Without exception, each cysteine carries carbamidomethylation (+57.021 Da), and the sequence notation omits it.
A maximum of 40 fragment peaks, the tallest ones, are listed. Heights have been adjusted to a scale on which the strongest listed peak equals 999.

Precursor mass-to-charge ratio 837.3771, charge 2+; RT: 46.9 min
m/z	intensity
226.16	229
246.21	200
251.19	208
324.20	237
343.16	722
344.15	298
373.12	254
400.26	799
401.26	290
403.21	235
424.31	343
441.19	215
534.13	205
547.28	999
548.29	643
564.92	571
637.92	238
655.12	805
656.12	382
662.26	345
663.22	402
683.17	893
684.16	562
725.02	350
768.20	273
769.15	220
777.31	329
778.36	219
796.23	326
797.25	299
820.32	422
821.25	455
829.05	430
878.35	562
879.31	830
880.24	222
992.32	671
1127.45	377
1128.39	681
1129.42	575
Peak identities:
y(2) 246.21
y(3) 343.16
y(4) 400.26
y(4) 13C 401.26
a(4) 403.21
y(5) 547.28
y(10)²⁺ 564.92
b(11)²⁺ 637.92
y(6) 662.26
b(6) 683.17
y(7) 777.31
b(7) 796.23
y(8) 878.35
b(8)-H2O 879.31
b(10) 1127.45
y(10) 1128.39
y(10) 13C 1129.42
Candidate peptides:
1. [-17.0265]-QDGFDHLTDDFGPVK - confident, 99%
Mods: cyclisation to pyroglutamate on the N-terminus; Calculated mass: 1672.7369 Da; Explained intensity: 52%; Bond coverage: 9 of 14; Protein: Signal peptidase I S (sipS, P28628); Protein positions: 121-135

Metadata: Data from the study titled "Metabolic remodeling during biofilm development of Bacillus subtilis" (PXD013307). The sample under study is from Bacillus subtilis subsp. subtilis NCIB 3610 = ATCC 6051 = DSM 10. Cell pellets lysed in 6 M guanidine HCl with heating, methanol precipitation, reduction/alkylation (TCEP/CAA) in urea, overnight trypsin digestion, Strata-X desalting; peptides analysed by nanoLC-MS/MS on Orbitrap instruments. Protease used: trypsin. Tandem mass spectra were obtained by HCD. Expect fragment mass errors of up to 0.5 m/z.